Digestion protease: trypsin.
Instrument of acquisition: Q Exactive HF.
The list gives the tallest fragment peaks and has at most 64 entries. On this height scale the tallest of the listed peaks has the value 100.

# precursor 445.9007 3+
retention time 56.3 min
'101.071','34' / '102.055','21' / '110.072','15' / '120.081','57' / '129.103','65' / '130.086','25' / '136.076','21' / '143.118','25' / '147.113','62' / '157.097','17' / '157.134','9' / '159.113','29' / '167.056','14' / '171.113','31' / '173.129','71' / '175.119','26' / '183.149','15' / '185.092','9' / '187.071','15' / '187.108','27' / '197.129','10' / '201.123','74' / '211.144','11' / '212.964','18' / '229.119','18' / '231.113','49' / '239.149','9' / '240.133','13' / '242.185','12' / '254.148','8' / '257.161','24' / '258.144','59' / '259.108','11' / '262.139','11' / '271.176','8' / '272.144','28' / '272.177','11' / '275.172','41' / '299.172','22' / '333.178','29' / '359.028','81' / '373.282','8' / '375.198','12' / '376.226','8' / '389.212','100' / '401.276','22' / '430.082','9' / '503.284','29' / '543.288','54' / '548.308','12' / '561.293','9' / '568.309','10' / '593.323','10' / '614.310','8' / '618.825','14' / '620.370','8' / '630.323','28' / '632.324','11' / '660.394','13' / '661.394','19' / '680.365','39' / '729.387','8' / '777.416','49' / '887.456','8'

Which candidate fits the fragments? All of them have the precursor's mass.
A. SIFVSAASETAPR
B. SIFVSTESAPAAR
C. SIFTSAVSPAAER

Answer: C (SIFTSAVSPAAER).

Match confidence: 99%
Assigned peaks: Imm-E at 102.06, Imm-F at 120.08, a2 at 173.13, y1 at 175.12, b2 at 201.12, internal PAA at 240.13, internal SAV at 258.14, y5²⁺ at 272.14, y3 at 375.20, y5 at 543.29, y6 at 630.32, y7 at 729.39, y9 at 887.46